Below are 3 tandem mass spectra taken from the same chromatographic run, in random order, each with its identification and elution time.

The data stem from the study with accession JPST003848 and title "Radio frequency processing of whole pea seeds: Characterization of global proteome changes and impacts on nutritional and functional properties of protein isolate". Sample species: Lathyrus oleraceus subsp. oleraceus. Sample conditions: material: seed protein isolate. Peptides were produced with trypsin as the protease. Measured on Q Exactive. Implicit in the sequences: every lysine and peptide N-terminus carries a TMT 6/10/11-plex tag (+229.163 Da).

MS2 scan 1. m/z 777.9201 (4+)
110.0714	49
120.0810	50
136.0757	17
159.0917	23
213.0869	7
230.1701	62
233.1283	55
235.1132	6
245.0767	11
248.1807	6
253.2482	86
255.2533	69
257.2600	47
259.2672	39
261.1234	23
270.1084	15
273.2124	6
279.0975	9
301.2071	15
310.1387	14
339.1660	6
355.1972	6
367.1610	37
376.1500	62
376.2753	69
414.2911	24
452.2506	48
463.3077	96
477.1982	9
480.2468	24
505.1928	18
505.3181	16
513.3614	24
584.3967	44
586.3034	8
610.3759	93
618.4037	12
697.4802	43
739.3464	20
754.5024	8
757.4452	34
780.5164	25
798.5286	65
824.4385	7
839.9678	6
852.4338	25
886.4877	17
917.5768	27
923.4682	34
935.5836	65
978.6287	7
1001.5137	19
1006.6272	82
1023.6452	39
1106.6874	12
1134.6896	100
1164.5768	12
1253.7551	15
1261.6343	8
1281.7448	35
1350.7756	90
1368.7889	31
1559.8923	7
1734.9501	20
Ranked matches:
* AIVALTHAQFSPPDGLPYDEFFSK (almost certain, 99%)
Ion assignments: Imm-H 110.0714; Imm-F 120.0810; Imm-Y 136.0757; int. PD 213.0869; tag ion 230.1701; int. PY-CO 233.1283; int. DE 245.0767; int. PY 261.1234; int. PDG 270.1084; a1+ 273.2124; int. YD 279.0975; b1+ 301.2071; int. PPD 310.1387; int. PPDG 367.1610; int. PYD 376.1500; y1+ 376.2753; b2+ 414.2911; y2+ 463.3077; int. PPDGL 480.2468; int. PYDE 505.1928; b3+ 513.3614; b4+ 584.3967; y3+ 610.3759; b5+ 697.4802; y4+ 757.4452; b6-H2O+ 780.5164; b6+ 798.5286; y5+ 886.4877; b7-H2O+ 917.5768; b7+ 935.5836; a8+ 978.6287; y6+ 1001.5137; b8+ 1006.6272; a9+ 1106.6874; b9+ 1134.6896; y7+ 1164.5768; a10+ 1253.7551; y8+ 1261.6343; b10+ 1281.7448; b11-H2O+ 1350.7756; b11+ 1368.7889; b15+ 1734.9501
Elution time: 83.6 minutes

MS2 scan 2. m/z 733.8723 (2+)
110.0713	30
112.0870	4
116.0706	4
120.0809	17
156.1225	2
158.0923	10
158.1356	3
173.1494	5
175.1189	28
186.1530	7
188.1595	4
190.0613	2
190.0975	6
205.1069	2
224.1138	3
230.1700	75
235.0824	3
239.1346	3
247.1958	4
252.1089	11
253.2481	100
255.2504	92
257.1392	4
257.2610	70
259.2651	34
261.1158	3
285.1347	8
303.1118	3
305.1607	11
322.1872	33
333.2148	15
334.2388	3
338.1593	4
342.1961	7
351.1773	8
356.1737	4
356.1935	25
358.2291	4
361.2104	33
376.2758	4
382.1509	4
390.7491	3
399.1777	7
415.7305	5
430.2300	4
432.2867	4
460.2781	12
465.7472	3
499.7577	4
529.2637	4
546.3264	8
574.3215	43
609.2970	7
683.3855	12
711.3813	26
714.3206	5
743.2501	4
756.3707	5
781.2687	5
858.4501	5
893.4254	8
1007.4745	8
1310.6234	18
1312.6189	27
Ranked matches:
* MVNHFASEFR (almost certain, 99%)
Ion assignments: Imm-H 110.0713; Imm-R-NH3 112.0870; Imm-F 120.0809; y1-NH3+ 158.0923; y1+ 175.1189; tag ion 230.1700; y2-NH3+ 305.1607; y2+ 322.1872; a1+ 333.2148; int. VNH 351.1773; int. HFA 356.1737; b1+ 361.2104; int. NHF 399.1777; a2+ 432.2867; b2+ 460.2781; b7-H2O++ 499.7577; a3+ 546.3264; b3+ 574.3215; y5+ 609.2970; a4+ 683.3855; b4+ 711.3813; y6+ 756.3707; b5+ 858.4501; y7+ 893.4254; y8+ 1007.4745
Elution time: 41.2 minutes

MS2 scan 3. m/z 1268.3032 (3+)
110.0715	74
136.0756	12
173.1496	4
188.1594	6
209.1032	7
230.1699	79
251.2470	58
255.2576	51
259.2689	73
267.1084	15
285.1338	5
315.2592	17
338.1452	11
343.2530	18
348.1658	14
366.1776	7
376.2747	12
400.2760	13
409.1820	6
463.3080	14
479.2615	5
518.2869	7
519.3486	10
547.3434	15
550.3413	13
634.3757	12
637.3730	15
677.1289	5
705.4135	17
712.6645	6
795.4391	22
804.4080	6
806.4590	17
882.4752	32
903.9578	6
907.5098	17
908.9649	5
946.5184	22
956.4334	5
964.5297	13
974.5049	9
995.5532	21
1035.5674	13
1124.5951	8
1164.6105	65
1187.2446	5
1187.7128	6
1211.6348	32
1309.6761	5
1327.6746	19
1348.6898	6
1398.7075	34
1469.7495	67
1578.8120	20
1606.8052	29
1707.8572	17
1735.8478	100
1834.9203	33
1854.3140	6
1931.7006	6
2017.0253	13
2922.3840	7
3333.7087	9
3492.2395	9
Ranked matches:
* IGFSATTGAEYAAHEVLSWSFHSELSGTSSSK (almost certain, 99%)
Ion assignments: Imm-H 110.0715; Imm-Y 136.0756; int. AH 209.1032; tag ion 230.1699; int. HE 267.1084; int. FH 285.1338; a1+ 315.2592; int. AHE 338.1452; b1+ 343.2530; int. HEV-H2O 348.1658; int. HEV 366.1776; y1+ 376.2747; b2+ 400.2760; int. AAHE 409.1820; y2+ 463.3080; int. HEVL 479.2615; a3+ 519.3486; b3+ 547.3434; y3+ 550.3413; b4+ 634.3757; y4+ 637.3730; b5+ 705.4135; y6+ 795.4391; b6+ 806.4590; y7+ 882.4752; b7+ 907.5098; b16-H2O++ 908.9649; b8-H2O+ 946.5184; b8+ 964.5297; b17++ 974.5049; y8+ 995.5532; b9+ 1035.5674; y9+ 1124.5951; b10+ 1164.6105; y10+ 1211.6348; b11+ 1327.6746; y11+ 1348.6898; b12+ 1398.7075; b13+ 1469.7495; a14+ 1578.8120; b14+ 1606.8052; a15+ 1707.8572; b15+ 1735.8478; b16+ 1834.9203; b18-H2O+ 2017.0253
Elution time: 79.5 minutes